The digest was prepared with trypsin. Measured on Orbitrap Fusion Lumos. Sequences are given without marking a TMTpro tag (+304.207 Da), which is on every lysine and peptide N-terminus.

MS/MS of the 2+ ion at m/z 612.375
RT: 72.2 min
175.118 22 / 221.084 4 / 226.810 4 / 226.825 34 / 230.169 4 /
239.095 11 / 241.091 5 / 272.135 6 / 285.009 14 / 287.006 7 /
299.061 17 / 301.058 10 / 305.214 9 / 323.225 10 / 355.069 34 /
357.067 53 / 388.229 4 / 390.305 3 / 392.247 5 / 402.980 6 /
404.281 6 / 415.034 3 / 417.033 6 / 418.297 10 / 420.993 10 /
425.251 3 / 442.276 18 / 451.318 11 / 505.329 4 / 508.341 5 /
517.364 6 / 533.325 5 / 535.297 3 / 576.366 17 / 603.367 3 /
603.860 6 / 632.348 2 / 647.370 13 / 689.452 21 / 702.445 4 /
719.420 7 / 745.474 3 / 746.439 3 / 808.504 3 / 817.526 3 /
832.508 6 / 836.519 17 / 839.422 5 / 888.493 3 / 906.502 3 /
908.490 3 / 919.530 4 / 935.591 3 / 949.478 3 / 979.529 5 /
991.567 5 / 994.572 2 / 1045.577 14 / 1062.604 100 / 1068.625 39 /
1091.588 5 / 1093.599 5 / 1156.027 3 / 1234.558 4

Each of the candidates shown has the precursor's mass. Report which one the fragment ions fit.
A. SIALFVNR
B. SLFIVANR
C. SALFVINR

Answer: A

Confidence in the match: secure
Peak labels:
mz,ion
175.118,y_1
689.452,b_4
836.519,b_5
576.366,b_3
305.214,cleaved tag
719.420,y_6
272.135,y_2-NH3
832.508,y_7
603.860,precursor-NH3^2
392.247,b_1
505.329,b_2
388.229,y_3
603.367,precursor-H2O^2
935.591,b_6
535.297,y_4